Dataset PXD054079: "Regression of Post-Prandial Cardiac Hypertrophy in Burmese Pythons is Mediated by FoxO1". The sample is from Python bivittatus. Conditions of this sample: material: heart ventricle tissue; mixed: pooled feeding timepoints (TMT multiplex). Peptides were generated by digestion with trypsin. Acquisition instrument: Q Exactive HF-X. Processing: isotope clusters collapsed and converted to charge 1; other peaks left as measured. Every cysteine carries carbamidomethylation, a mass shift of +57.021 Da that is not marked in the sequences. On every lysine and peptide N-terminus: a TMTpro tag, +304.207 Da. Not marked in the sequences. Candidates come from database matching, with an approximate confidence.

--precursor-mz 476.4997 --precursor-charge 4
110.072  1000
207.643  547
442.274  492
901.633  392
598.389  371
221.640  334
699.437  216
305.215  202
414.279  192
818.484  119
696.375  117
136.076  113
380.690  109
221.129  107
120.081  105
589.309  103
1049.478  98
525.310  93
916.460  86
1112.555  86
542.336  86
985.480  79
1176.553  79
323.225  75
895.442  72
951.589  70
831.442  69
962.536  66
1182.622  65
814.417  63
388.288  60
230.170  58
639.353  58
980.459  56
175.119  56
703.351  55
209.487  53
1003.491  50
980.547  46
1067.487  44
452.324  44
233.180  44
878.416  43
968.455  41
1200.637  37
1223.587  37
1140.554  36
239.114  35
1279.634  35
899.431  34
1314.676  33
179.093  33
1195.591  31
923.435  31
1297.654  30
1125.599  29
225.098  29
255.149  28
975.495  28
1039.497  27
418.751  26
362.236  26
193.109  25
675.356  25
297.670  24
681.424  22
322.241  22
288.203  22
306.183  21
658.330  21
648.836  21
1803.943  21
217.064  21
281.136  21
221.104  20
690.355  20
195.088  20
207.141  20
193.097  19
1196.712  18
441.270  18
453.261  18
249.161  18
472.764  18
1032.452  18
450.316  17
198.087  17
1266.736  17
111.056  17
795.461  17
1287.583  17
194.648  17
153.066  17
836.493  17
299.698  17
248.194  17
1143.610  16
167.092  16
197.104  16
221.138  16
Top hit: HM(+15.99)NGYGSHTFK
ID confidence: 99%
PTMs: oxidation on M2; Monoisotopic mass: 1901.9703 Da; Precursor error: -0.3 ppm; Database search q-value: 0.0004; Precursor neutral mass: 1901.970 Da; Order not shown by the fragments: F10-K11
Marked peaks: 598.39 -> y2, 299.70 -> y2++, 699.44 -> y3, 836.49 -> y4, 418.75 -> y4++, 980.55 -> y6, 1143.61 -> y7, 1200.64 -> y8, 1314.68 -> y9, 442.27 -> b1, 221.64 -> b1++, 589.31 -> b2, 703.35 -> b3, 380.69 -> b4++, 923.44 -> b5, 980.46 -> b6, 1067.49 -> b7, 681.42 -> y3-H2O, 818.48 -> y4-H2O, 453.26 -> y5-H2O++, 962.54 -> y6-H2O, 1125.60 -> y7-H2O, 1182.62 -> y8-H2O, 1297.65 -> y9-NH3, 648.84 -> y9-H2O++, 525.31 -> b2-CH4SO, 639.35 -> b3-CH4SO, 696.38 -> b4-CH4SO, 916.46 -> b6-CH4SO, 1003.49 -> b7-CH4SO, 1049.48 -> b7-H2O, 1140.55 -> b8-CH4SO, 1287.58 -> b9-H2O, 414.28 -> a1, 675.36 -> a3, 895.44 -> a5, 1039.50 -> a7, 197.10 -> SH-CO internal, 221.10 -> HT-H2O internal, 225.10 -> SH internal, 239.11 -> HT internal, 110.07 -> H immonium, 120.08 -> F immonium, 136.08 -> Y immonium, 305.22 -> whole tag